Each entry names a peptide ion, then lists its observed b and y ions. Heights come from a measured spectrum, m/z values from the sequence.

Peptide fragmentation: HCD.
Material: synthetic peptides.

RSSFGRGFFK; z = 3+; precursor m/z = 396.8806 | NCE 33
147.113 <70> [y1]
244.140 <9> [b2]
294.181 <12> [y2]
331.172 <42> [b3]
346.185 <42> [b6²⁺]
374.696 <77> [b7²⁺]
448.230 <100> [b8²⁺]
478.241 <18> [b4]
498.271 <7> [y4]
516.767 <3> [y9²⁺]
521.765 <46> [b9²⁺]
535.262 <14> [b5]
748.385 <3> [b7]
895.453 <11> [b8]
1032.526 <3> [y9]

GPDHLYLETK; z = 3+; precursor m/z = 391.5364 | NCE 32
147.113 <41> [y1]
155.081 <7> [b2]
204.087 <2> [b4²⁺]
245.647 <2> [y4²⁺]
248.160 <100> [y2]
270.108 <3> [b3]
327.179 <1> [y5²⁺]
342.161 <1> [b6²⁺]
377.203 <25> [y3]
407.167 <13> [b4]
452.250 <12> [y7²⁺]
463.224 <20> [b8²⁺]
490.287 <46> [y4]
509.764 <12> [y8²⁺]
520.251 <16> [b5]
558.290 <3> [y9²⁺]
653.350 <34> [y5]
683.315 <17> [b6]
766.435 <19> [y6]
796.399 <2> [b7]
903.493 <2> [y7]

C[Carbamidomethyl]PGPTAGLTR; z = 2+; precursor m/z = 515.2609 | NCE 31
175.119 <13> [y1]
258.091 <15> [b2]
276.167 <6> [y2]
315.112 <38> [b3]
358.208 <26> [y7²⁺]
386.719 <13> [y8²⁺]
389.251 <2> [y3]
435.246 <69> [y9²⁺]
446.272 <39> [y4]
517.309 <26> [y5]
618.357 <25> [y6]
715.410 <71> [y7]
772.431 <100> [y8]
869.484 <13> [y9]

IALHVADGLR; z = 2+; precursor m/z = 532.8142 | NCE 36
175.119 <21> [y1]
185.128 <34> [b2]
288.203 <1> [y2]
298.213 <1> [b3]
345.224 <75> [y3]
384.212 <85> [y7²⁺]
435.271 <15> [b4]
440.754 <13> [y8²⁺]
460.251 <9> [y4]
476.272 <14> [y9²⁺]
531.289 <80> [y5]
534.340 <5> [b5]
605.377 <1> [b6]
630.357 <100> [y6]
720.404 <2> [b7]
767.416 <48> [y7]
777.425 <3> [b8]
880.500 <15> [y8]
951.537 <8> [y9]

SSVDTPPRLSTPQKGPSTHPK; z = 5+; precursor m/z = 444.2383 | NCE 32
147.113 <45> [y1]
175.071 <47> [b2]
244.166 <100> [y2]
333.682 <8> [y6²⁺]
359.533 <4> [y10³⁺]
362.193 <9> [y7²⁺]
381.224 <5> [y3]
426.240 <17> [y8²⁺]
482.272 <13> [y4]
538.796 <30> [y10²⁺]
544.306 <28> [y15³⁺]
569.304 <12> [y5]
576.657 <50> [y16³⁺]
589.320 <4> [y11²⁺]
610.339 <21> [y17³⁺]
648.681 <14> [y18³⁺]
666.357 <30> [y6]
689.378 <3> [y13²⁺]
723.378 <72> [y7]
815.955 <9> [y15²⁺]
851.473 <29> [y8]
864.481 <10> [y16²⁺]
868.452 <10> [b17²⁺]
1076.585 <4> [y10]